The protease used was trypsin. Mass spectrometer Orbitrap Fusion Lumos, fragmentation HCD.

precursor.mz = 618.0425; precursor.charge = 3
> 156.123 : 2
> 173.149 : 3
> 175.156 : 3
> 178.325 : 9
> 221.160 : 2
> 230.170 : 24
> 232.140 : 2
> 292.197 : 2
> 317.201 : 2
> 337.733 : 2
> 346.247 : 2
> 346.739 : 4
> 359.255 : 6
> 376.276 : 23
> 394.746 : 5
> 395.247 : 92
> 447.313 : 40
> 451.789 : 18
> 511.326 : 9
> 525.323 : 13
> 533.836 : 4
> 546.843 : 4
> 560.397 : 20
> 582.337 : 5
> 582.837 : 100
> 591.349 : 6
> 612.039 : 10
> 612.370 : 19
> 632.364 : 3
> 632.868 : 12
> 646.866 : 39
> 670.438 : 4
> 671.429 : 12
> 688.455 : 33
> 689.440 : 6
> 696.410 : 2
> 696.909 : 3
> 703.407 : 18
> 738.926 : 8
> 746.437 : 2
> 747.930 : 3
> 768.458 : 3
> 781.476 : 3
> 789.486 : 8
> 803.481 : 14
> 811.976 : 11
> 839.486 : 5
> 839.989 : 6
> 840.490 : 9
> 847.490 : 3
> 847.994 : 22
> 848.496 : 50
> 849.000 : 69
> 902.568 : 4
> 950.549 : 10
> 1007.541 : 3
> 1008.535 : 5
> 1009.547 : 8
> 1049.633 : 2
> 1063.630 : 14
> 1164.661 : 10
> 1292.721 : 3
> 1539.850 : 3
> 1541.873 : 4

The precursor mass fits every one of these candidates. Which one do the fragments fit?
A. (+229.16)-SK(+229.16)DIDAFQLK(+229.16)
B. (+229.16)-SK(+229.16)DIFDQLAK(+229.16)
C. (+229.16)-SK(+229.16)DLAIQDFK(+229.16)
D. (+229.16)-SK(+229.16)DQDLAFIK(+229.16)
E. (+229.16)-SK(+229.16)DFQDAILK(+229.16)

B, which is (+229.16)-SK(+229.16)DIFDQLAK(+229.16). A count of matched b and y ions gives 11 for A, 22 for B, 11 for C, 8 for D and 8 for E.

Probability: 0.99
Peaks accounted for: 376.276: y1 +K(+229.16); 447.313: y2 +A; 560.397: y3 +L; 688.455: y4 +Q; 803.481: y5 +D; 950.549: y6 +F; 1063.630: y7 +I; 768.458: y9 2+ +K(+229.16)D; 317.201: b1 +(+229.16)-S; 337.733: b2 2+ +K(+229.16); 789.486: b3 +D; 395.247: b3 2+; 902.568: b4 +I; 451.789: b4 2+; 1049.633: b5 +F; 525.323: b5 2+; 1164.661: b6 +D; 582.837: b6 2+; 1292.721: b7 +Q; 646.866: b7 2+; 703.407: b8 2+ +L; 738.926: b9 2+ +A; 671.429: y4-NH3; 612.039: parent-H2O 3+; 612.370: parent-NH3 3+; 230.170: intact tag